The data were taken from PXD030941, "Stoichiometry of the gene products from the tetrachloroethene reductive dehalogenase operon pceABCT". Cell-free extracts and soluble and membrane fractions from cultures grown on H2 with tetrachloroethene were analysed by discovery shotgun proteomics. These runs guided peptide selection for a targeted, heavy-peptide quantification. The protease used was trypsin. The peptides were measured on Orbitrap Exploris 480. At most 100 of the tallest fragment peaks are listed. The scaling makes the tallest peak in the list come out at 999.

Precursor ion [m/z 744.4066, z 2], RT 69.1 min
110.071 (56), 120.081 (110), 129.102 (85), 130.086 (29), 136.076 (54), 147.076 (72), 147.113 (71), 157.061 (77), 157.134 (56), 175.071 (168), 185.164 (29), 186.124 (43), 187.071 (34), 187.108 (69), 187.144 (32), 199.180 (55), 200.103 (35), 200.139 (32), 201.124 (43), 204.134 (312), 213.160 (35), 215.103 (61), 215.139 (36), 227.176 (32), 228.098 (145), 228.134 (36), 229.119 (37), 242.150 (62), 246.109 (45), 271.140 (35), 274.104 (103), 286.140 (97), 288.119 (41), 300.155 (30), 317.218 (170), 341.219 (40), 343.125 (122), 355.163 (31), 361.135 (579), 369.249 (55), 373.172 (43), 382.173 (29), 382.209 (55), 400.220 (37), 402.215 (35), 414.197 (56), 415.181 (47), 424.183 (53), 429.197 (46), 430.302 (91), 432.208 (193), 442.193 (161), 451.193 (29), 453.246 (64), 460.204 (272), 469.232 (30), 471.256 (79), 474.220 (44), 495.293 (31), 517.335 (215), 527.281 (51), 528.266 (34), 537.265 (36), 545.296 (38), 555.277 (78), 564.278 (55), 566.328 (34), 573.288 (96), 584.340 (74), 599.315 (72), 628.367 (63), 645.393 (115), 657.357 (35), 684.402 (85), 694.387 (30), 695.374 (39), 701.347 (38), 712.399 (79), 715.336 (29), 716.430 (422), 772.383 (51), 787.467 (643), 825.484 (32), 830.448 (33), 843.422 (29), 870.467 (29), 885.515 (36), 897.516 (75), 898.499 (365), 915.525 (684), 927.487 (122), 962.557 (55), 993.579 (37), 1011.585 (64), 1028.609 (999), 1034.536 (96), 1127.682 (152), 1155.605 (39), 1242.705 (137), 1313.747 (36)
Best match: SSADVLQAAQSLIGK 99%
Modifications: none | Molecular formula: C63H110N18O23 | Calculated mass: 1486.7991 Da | Mass error: -0.3 ppm | Explained intensity: 77% | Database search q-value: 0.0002 | Observed mass: 1486.799 Da | Peptide ends: one end was not made by the enzyme
What each peak is: 147.11: y1, 204.13: y2, 317.22: y3, 430.30: y4, 517.34: y5, 645.39: y6, 716.43: y7, 787.47: y8, 915.53: y9, 1028.61: y10, 1127.68: y11, 1242.71: y12, 1313.75: y13, 175.07: b2, 246.11: b3, 361.14: b4, 460.20: b5, 573.29: b6, 701.35: b7, 772.38: b8, 843.42: b9, 129.10: y1-H2O, 130.09: y1-NH3, 186.12: y2-H2O, 187.11: y2-NH3, 628.37: y6-NH3, 897.52: y9-H2O, 898.50: y9-NH3, 1011.59: y10-NH3, 157.06: b2-H2O, 228.10: b3-H2O, 343.13: b4-H2O, 442.19: b5-H2O, 555.28: b6-H2O, 147.08: a2, 432.21: a5, 545.30: a6, 185.16: internal VL-CO, 187.07: internal AD, 199.18: internal LI-CO, 200.10: internal QA, 201.12: internal SL, 213.16: internal VL, 215.10: internal DV, 227.18: internal LI, 242.15: internal LQ, 271.14: internal QAA, 274.10: internal SAD, 286.14: internal ADV, 341.22: internal VLQ, 373.17: internal SADV, 400.22: internal AQSL